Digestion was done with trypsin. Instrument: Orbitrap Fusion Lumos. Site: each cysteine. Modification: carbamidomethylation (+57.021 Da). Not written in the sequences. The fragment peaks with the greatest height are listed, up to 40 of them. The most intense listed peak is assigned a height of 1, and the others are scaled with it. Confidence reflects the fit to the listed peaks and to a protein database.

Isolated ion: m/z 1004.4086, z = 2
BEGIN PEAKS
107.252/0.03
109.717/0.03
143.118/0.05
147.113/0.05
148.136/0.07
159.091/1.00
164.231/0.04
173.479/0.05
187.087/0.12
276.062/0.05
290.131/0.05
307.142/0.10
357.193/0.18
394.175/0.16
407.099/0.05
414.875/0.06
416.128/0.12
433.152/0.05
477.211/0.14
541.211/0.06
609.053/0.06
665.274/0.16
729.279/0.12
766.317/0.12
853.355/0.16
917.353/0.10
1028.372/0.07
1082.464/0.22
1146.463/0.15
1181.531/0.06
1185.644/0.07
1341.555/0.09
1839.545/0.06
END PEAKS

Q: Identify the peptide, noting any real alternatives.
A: GLWMDCVTQSTGMM(+15.99)SCK
Confidence: probable
Next best: GLWMDCVTQSTGM(+15.99)MSCK - outside chance
Positional isomers that this scan does not fully resolve.

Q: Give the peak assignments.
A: 143.118: a2 | 147.113: y1 | 159.091: imm W | 307.142: y2 | 357.193: b3 | 394.175: y3 | 433.152: internal-WMD | 477.211: y4-CH4SO | 541.211: y4 | 665.274: y6-CH4SO | 729.279: y6 | 766.317: y7-CH4SO | 853.355: y8-CH4SO | 917.353: y8 | 1082.464: y10-CH4SO | 1146.463: y10 | 1181.531: y11-CH4SO | 1341.555: y12-CH4SO